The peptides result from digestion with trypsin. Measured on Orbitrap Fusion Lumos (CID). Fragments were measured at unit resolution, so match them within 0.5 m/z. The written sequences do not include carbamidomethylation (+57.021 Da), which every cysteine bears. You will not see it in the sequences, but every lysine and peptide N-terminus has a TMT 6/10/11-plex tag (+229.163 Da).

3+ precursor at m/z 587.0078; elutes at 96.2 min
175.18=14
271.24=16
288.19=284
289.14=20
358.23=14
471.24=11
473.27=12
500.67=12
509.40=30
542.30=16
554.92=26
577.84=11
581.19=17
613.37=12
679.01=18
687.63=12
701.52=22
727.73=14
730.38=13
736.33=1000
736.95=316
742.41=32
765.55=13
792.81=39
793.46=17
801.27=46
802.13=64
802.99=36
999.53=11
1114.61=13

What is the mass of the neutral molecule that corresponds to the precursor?
Applying (m/z − 1.00728) × 3 yields 1758.002 Da.

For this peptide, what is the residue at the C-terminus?
Arginine, i.e. R.

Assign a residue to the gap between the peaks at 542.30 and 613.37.
The difference is 71.07, which corresponds to alanine (A), residue mass 71.04.

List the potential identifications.
1. QLAAEQEKDIR 0.99

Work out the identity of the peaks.
y2 = 288.19, y6(2+) = 509.40, y10(2+) = 701.52, b1 = 358.23, b3 = 542.30, b4 = 613.37, b5 = 742.41, b7 = 999.53, b9(2+) = 736.33, b10(2+) = 792.81